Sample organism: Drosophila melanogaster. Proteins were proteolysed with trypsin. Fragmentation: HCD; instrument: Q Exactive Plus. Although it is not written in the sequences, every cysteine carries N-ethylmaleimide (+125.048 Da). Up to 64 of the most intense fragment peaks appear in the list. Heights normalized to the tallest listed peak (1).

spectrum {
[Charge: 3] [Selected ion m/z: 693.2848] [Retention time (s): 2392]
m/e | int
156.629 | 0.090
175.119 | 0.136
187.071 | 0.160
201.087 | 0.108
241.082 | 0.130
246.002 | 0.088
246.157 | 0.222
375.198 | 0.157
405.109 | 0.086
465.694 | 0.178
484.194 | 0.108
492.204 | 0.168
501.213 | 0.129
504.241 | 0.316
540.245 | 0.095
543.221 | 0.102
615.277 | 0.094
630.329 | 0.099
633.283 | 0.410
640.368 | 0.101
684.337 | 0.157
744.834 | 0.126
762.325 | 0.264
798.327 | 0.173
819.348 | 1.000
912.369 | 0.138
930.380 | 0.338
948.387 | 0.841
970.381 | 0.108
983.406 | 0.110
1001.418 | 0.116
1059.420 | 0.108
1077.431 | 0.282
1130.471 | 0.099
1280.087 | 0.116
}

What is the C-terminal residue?
Arginine [R].

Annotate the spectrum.
y1 at 175.119, y2 at 246.157, y3 at 375.198, y4 at 504.241, y5 at 633.283, y6 at 762.325, y7 at 819.348, y8 at 948.387, y9 at 1077.431, b8 at 930.380, b8++ at 465.694, b9 at 1001.418, b9++ at 501.213, y5-H2O at 615.277, y9-H2O at 1059.420, b5-H2O at 540.245, b7-H2O at 798.327, b8-H2O at 912.369, b9-H2O at 983.406, b9-H2O++ at 492.204, int EG at 187.071, int AE at 201.087

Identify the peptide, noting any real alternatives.
1) ENDKAEENAEEGEEEEAR, 0.99

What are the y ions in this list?
y1, y2, y3, y4, y5, y6, y7, y8 and y9.